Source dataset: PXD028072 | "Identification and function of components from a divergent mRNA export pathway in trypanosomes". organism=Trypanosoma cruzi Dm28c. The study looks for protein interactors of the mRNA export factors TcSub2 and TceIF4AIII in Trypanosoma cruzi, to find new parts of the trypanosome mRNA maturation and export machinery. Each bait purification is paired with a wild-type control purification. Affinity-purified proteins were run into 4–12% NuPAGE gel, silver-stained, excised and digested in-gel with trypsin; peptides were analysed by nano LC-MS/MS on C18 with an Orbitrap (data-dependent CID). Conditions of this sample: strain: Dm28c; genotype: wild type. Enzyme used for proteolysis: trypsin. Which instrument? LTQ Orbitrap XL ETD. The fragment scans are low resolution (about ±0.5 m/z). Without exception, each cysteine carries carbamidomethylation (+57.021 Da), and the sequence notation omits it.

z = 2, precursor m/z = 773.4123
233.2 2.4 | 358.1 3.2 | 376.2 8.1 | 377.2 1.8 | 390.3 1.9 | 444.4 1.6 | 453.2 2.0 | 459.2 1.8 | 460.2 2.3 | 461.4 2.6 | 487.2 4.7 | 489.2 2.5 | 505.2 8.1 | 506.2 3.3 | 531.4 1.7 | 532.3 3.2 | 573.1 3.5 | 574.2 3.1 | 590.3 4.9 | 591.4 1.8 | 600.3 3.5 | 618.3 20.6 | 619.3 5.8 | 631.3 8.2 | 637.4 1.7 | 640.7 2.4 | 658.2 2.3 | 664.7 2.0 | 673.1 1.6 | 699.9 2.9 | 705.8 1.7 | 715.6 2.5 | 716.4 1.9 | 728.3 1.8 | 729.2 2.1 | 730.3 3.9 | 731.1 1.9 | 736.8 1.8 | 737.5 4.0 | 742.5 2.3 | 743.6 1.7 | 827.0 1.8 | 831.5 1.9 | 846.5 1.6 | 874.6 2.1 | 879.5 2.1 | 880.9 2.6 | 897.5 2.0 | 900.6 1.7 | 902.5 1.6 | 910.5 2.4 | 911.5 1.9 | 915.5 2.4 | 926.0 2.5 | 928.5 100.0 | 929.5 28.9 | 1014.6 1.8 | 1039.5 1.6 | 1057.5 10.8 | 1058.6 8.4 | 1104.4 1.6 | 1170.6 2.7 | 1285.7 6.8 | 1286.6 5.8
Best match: FLDLEPTVVDEIR (high)
Molecular formula: C70H112N16O23; Matched intensity: 73%; Observed mass: 1544.810 Da; Peptide ends: one end was not made by the enzyme; Stretches of unproven order: P6-T7, D10-R13
Marked peaks: y4 at 532.3 | y5 at 631.3 | y6 at 730.3 | y8 at 928.5 | y9 at 1057.5 | y10 at 1170.6 | y11 at 1285.7 | y12(2+) at 699.9 | b3 at 376.2 | b4 at 489.2 | b5 at 618.3 | b8 at 915.5 | b9 at 1014.6 | y8-H2O at 910.5 | b3-H2O at 358.1 | b5-H2O at 600.3 | a2 at 233.2 | a4 at 461.4 | a5 at 590.3 | b3 13C at 377.2 | b5 13C at 619.3 | y6 13C at 731.1 | y8 13C at 929.5 | y9 13C at 1058.6 | y11 13C at 1286.6